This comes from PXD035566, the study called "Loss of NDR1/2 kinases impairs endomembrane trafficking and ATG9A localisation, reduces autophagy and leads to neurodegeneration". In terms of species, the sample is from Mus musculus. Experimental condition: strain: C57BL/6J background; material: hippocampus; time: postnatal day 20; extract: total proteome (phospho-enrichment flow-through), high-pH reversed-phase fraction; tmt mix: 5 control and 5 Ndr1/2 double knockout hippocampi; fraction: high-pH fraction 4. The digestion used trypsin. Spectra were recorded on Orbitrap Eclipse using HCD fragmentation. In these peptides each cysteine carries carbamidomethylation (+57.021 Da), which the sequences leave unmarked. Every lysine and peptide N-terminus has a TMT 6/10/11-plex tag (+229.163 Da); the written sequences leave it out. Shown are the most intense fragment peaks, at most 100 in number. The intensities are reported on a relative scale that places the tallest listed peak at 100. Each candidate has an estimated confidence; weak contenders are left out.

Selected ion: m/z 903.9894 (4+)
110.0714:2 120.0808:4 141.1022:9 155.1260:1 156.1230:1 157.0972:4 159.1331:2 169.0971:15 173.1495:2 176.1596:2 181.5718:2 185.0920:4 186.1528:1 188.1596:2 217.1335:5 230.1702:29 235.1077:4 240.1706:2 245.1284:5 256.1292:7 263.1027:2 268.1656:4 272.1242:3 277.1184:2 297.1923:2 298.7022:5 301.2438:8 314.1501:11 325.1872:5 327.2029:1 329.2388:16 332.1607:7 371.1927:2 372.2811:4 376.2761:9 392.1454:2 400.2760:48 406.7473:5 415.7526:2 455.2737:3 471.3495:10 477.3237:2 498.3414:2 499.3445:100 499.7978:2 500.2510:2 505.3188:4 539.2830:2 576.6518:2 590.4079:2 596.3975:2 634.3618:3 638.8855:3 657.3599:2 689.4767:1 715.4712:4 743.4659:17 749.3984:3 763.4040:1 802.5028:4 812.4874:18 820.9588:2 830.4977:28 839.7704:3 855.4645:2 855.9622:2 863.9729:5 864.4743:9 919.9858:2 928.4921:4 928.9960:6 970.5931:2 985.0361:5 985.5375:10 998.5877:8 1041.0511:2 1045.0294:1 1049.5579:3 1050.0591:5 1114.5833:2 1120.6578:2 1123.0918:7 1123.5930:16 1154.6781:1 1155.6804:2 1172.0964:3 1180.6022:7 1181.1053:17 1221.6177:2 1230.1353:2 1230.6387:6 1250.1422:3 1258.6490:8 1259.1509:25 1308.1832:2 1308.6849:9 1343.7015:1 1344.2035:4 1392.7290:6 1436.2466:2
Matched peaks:
376.2761	y1
505.3188	y2
634.3618	y3
763.4040	y4
1120.6578	y5
638.8855	y6²⁺
863.9729	y10²⁺
928.4921	y11²⁺
985.0361	y12²⁺
1049.5579	y13²⁺
1123.0918	y14²⁺
1180.6022	y15²⁺
1230.1353	y16²⁺
1258.6490	y17²⁺
1308.1832	y18²⁺
1343.7015	y19²⁺
329.2388	b1
400.2760	b2
499.3445	b3
596.3975	b4
743.4659	b5
830.4977	b6
998.5877	b8
1154.6781	b10
855.4645	y10-NH3²⁺
919.9858	y11-NH3²⁺
1041.0511	y13-NH3²⁺
1114.5833	y14-NH3²⁺
1172.0964	y15-NH3²⁺
1221.6177	y16-NH3²⁺
1250.1422	y17-NH3²⁺
812.4874	b6-H2O
301.2438	a1
372.2811	a2
471.3495	a3
715.4712	a5
802.5028	a6
970.5931	a8
141.1022	PA-CO internal
157.0972	VG internal
169.0971	PA internal
185.0920	SP internal
217.1335	PF-CO internal
235.1077	FS internal
245.1284	PF internal
256.1292	SPA internal
263.1027	DF internal
268.1656	AVP internal
272.1242	GVD internal
277.1184	FE internal
314.1501	PFS-H2O internal
325.1872	PAVG internal
327.2029	AVGV internal
332.1607	PFS internal
371.1927	VGVD internal
392.1454	DFE internal
500.2510	PFSPA internal
539.2830	PAVGVD internal
120.0808	immonium F
230.1702	intact tag
855.9622	y10-NH3²⁺+i
864.4743	y10²⁺+i
928.9960	y11²⁺+i
985.5375	y12²⁺+i
1050.0591	y13²⁺+i
1123.5930	y14²⁺+i
1155.6804	b10+i
1181.1053	y15²⁺+i
1230.6387	y16²⁺+i
1344.2035	y19²⁺+i
Top hit: VAVPFSPAVGVDFELESFSERKEEEK
P(correct): 0.99
Modifications: only the fixed ones; Precursor error: -1.3 ppm; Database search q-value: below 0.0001; Neutral mass: 3611.928 Da